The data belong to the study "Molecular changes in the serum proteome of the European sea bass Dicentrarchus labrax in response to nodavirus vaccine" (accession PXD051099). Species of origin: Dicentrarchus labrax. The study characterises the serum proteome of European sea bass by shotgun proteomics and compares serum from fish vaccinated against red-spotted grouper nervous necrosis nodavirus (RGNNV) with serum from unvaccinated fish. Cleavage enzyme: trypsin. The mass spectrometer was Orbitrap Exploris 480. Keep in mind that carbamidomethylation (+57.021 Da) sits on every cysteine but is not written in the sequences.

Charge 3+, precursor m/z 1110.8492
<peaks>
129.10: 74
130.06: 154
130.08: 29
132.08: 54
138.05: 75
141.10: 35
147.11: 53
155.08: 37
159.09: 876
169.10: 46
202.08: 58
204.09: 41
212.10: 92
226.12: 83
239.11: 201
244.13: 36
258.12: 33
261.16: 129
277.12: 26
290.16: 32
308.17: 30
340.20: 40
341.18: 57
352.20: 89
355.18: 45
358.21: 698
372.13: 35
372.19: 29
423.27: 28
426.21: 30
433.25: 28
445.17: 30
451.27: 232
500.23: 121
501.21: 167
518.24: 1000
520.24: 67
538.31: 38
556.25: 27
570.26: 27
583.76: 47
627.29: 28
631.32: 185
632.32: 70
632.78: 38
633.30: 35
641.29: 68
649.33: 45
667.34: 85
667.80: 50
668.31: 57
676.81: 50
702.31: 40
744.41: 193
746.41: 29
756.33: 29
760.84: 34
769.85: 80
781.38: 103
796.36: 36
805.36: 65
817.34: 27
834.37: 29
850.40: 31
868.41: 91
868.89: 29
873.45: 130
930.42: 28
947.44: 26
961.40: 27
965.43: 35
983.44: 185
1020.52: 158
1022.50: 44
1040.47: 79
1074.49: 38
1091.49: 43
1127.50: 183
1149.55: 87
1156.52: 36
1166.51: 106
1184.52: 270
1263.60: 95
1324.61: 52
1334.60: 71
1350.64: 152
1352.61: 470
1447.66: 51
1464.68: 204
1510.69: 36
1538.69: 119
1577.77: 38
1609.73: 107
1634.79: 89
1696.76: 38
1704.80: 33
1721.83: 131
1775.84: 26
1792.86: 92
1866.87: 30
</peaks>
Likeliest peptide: HTIVSENSDGSGPAWASGLNSNEFELICPNK
Confidence: almost certain
Molecular formula: C142H216N40O51S | Calculated monoisotopic mass: 3329.5259 Da | Precursor mass error: -0.0 ppm | Intensity explained: 89% | Bond coverage: 27 of 30 | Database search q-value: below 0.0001 | Measured neutral mass: 3329.526 Da
Peak identities: 147.11 y1, 261.16 y2, 358.21 y3, 518.24 y4, 631.32 y5, 744.41 y6, 873.45 y7, 1020.52 y8, 1149.55 y9, 1263.60 y10, 1350.64 y11, 1464.68 y12, 1577.77 y13, 1634.79 y14, 1721.83 y15, 1792.86 y16, 239.11 b2, 352.20 b3, 451.27 b4, 667.34 b6, 781.38 b7, 983.44 b9, 1040.47 b10, 1127.50 b11, 1184.52 b12, 641.29 b13++, 1352.61 b14, 676.81 b14++, 1538.69 b15, 769.85 b15++, 1609.73 b16, 805.36 b16++, 1696.76 b17, 1866.87 b19, 1091.49 b22++, 129.10 y1-H2O, 130.08 y1-NH3, 244.13 y2-NH3, 340.20 y3-H2O, 341.18 y3-NH3, 500.23 y4-H2O, 501.21 y4-NH3, 1447.66 y12-NH3, 1704.80 y15-NH3, 1775.84 y16-NH3, 433.25 b4-H2O, 649.33 b6-H2O, 850.40 b8-H2O, 965.43 b9-H2O, 1166.51 b12-H2O, 583.76 b12-H2O++, 632.78 b13-NH3++, 1334.60 b14-H2O, 667.80 b14-H2O++, 760.84 b15-H2O++, 796.36 b16-H2O++, 868.89 b18-NH3++, 423.27 a4, 1156.52 a12, 1324.61 a14, 1510.69 a15, 141.10 int(PA-CO), 155.08 int(GP), 169.10 int(PA), 202.08 int(NS), 212.10 int(PN), 226.12 int(GPA), 258.12 int(AW), 277.12 int(EF), 355.18 int(PAW), 372.13 int(CPN), 372.19 int(SGLN), 426.21 int(PAWA), 445.17 int(NSNE), 570.26 int(PAWASG), 159.09 imm. W